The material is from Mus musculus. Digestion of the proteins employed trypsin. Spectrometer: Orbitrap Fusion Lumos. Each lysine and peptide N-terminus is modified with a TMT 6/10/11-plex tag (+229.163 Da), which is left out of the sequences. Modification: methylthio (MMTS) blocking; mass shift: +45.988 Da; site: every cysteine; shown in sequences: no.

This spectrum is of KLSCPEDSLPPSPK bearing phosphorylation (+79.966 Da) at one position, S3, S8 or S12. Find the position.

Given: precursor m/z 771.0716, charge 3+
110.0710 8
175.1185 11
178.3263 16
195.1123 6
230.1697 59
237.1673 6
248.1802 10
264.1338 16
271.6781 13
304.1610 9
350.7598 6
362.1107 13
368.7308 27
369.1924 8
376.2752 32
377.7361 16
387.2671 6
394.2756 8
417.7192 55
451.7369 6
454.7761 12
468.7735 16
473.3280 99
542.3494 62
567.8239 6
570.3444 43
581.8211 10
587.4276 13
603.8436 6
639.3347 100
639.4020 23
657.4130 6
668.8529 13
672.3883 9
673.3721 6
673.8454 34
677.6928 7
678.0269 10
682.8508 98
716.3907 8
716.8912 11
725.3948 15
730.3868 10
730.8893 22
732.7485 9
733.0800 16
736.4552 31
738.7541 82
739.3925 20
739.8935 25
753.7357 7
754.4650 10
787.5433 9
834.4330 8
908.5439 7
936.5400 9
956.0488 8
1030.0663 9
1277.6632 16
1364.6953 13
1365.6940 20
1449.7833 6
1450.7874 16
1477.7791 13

The position is S12, as in KLSCPEDSLPPS[+79.9663]PK. Supporting ion data: y5²⁺ at 417.7192, b8²⁺ at 682.8508 and b9²⁺ at 739.3925. Fit: S12, not S8. Localization to S12 is in line with y5²⁺ at 417.7192, b7²⁺ at 639.3347 and b8²⁺ at 682.8508; localization to S3 is not.

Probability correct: 99%
Fragment annotation: {"195.1123": "int(PP)", "230.1697": "intact tag", "237.1673": "y2²⁺", "271.6781": "y3-H3PO4²⁺", "350.7598": "b2²⁺", "362.1107": "int(PPS[+79.9663])", "368.7308": "y5-H3PO4²⁺", "369.1924": "y4²⁺", "376.2752": "y1", "394.2756": "b3²⁺", "417.7192": "y5²⁺", "468.7735": "b4²⁺", "473.3280": "y2", "542.3494": "y3-H3PO4", "581.8211": "b6²⁺", "587.4276": "b1", "639.3347": "b7²⁺", "639.4020": "y4-H3PO4", "673.8454": "b8-H2O²⁺", "682.8508": "b8²⁺", "730.3868": "b9-H2O²⁺", "736.4552": "y5-H3PO4", "739.3925": "b9²⁺", "739.8935": "b9²⁺ M+1", "787.5433": "b3", "834.4330": "y5", "908.5439": "a4", "936.5400": "b4", "1277.6632": "b7", "1364.6953": "b8", "1365.6940": "b8 M+1", "1449.7833": "a9", "1477.7791": "b9"}